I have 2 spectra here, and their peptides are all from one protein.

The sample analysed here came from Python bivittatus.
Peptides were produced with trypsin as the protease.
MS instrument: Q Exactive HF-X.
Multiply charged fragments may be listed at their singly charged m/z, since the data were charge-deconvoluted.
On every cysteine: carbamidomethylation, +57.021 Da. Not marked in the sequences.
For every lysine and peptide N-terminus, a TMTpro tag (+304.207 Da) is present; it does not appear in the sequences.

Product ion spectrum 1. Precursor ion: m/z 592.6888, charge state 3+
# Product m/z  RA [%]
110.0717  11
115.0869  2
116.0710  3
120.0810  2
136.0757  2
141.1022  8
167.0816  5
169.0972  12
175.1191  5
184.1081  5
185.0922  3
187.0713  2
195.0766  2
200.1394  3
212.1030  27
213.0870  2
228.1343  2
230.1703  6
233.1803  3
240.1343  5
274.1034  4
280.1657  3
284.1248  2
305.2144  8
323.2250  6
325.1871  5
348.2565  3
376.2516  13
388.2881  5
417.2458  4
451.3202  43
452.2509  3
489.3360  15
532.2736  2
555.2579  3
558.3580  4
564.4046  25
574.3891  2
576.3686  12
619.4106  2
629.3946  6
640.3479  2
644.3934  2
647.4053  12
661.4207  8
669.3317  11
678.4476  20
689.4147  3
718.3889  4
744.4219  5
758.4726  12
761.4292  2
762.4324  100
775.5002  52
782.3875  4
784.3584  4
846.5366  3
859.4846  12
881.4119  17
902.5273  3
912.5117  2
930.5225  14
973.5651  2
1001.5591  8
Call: ALSADPAAPNLK - confident
Fragment assignments: 451.3202 [y1], 564.4046 [y2], 678.4476 [y3], 775.5002 [y4], 846.5366 [y5], 376.2516 [b1], 489.3360 [b2], 576.3686 [b3], 647.4053 [b4], 762.4324 [b5], 859.4846 [b6], 930.5225 [b7], 1001.5591 [b8], 661.4207 [y3-NH3], 758.4726 [y4-NH3], 558.3580 [b3-H2O], 629.3946 [b4-H2O], 744.4219 [b5-H2O], 912.5117 [b7-H2O], 348.2565 [a1], 619.4106 [a4], 902.5273 [a7], 973.5651 [a8], 141.1022 [PA-CO internal], 169.0972 [PA internal], 184.1081 [PN-CO internal], 185.0922 [DP-CO internal], 187.0713 [AD internal], 200.1394 [NL-CO internal], 212.1030 [PN internal], 213.0870 [DP internal], 228.1343 [NL internal], 240.1343 [PAA internal], 274.1034 [SAD internal], 284.1248 [ADP internal], 325.1871 [PNL internal], 305.2144 [tag ion]

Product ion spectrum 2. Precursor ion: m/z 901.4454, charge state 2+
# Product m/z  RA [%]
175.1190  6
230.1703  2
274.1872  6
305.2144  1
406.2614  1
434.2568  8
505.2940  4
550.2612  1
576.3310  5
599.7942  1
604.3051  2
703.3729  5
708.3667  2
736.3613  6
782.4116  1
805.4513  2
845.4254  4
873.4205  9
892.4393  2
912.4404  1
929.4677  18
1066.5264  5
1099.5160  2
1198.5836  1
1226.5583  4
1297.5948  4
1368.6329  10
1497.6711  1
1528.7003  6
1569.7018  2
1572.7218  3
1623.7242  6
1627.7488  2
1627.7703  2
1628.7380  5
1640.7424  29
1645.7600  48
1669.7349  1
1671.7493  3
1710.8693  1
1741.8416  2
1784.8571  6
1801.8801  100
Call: EAACHPEVSNEVR - confident
Fragment assignments: 175.1190 [y1], 274.1872 [y2], 604.3051 [y5], 703.3729 [y6], 929.4677 [y8], 1066.5264 [y9], 1226.5583 [y10], 1297.5948 [y11], 1368.6329 [y12], 434.2568 [b1], 505.2940 [b2], 576.3310 [b3], 736.3613 [b4], 873.4205 [b5], 1099.5160 [b7], 550.2612 [b7 2+], 1198.5836 [b8], 599.7942 [b8 2+], 1528.7003 [b11], 1627.7703 [b12], 912.4404 [y8-NH3], 406.2614 [a1], 708.3667 [a4], 845.4254 [a5], 892.4393 [precursor-H2O 2+], 1801.8801 [precursor], 305.2144 [tag ion]

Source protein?
Talin-1 isoform X1 (TLN1, A0A9F2WIY9).